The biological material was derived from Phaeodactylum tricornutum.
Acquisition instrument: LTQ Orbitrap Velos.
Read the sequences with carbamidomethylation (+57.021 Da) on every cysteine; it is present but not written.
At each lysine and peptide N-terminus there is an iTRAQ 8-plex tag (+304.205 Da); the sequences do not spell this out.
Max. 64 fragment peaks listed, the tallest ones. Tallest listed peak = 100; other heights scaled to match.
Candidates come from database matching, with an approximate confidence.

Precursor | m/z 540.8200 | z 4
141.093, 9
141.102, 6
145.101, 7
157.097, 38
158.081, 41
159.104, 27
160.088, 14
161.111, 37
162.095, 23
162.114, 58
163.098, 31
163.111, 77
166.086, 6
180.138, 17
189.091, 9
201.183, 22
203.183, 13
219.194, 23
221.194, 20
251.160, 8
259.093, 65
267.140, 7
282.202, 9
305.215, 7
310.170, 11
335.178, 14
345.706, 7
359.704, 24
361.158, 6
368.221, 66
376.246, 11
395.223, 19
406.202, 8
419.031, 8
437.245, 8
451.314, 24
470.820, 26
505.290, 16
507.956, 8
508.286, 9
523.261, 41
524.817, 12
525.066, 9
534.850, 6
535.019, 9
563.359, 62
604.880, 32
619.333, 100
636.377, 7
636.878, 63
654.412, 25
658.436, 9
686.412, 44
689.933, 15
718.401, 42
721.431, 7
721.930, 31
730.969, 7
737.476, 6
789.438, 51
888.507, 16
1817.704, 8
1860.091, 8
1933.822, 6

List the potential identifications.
{"AENVAVM(+15.99)GQGKK": "confident"}

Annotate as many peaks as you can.
451.31 is y1; 470.82 is y3++; 534.85 is y4++; 563.36 is y5++; 636.88 is y6++; 686.41 is y7++; 721.93 is y8++; 376.25 is b1; 505.29 is b2; 619.33 is b3; 718.40 is b4; 789.44 is b5; 888.51 is b6; 604.88 is y6-CH4SO++; 654.41 is y7-CH4SO++; 689.93 is y8-CH4SO++; 524.82 is precursor-CH4SO++++; 305.22 is cleaved tag; 525.07 is precursor-CH4SO++++ isotope

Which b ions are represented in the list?
b1, b2, b3, b4, b5 and b6.

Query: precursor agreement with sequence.
Computed m/z 540.8198, giving +0.4 ppm error.